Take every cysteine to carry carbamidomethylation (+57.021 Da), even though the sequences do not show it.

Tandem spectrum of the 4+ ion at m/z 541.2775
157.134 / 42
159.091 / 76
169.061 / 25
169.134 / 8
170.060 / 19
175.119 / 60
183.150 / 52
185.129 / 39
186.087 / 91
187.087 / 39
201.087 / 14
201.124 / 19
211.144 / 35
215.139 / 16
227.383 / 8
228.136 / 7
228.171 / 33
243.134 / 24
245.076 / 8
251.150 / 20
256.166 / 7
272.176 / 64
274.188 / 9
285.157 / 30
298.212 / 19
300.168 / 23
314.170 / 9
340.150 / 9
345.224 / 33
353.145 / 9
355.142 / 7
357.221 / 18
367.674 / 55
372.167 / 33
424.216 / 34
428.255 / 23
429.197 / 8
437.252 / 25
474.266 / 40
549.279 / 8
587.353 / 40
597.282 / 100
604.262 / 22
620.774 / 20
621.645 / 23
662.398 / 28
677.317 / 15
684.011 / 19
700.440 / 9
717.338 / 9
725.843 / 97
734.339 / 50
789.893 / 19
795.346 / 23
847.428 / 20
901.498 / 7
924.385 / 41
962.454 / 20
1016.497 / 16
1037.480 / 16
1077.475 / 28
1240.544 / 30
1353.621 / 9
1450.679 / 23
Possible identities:
* LWGQVKPLYDDLHCYVR (confidence 0.99)
Modifications: only the fixed ones
Formula: C100H148N26O26S
Calculated monoisotopic mass: 2161.0779 Da
Precursor error: +1.4 ppm
Bond coverage: 13 of 16
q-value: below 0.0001
From protein: Peptidyl-dipeptidase A (MXAN_3581, Q1D6F2)
Protein positions: 248-264
Species: Myxococcus xanthus
Precursor neutral mass: 2161.081 Da
Stretches of unproven order: L1-W2, G3-V5
Peak identities: 597.282 = y_4; 725.843 = y_11++; 186.087 = internal GQ; 159.091 = Imm-W; 272.176 = a_2; 175.119 = y_1; 367.674 = y_5++; 183.150 = internal PL-CO; 734.339 = y_5; 211.144 = internal PL; 424.216 = y_6++; 228.171 = internal VK; 372.167 = internal WGQ; 285.157 = internal GQV; 1240.544 = y_9; 1077.475 = y_8; 437.252 = y_3; 300.168 = b_2; 621.645 = y_15+++; 1450.679 = y_11; 604.262 = internal PLYDD; 620.774 = y_9++; 962.454 = y_7; 251.150 = internal LH; 847.428 = y_6; 789.893 = y_12++; 1016.497 = y_16-NH3++; 677.317 = y_10++; 1353.621 = y_10; 274.188 = y_2; 228.136 = internal QV

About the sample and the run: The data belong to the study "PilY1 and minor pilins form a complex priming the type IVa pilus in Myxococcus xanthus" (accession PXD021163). Species: Myxococcus xanthus DK 1622. The sample: strain: DK1622 derivative. Proteins were digested with trypsin. Acquisition was done on Q Exactive.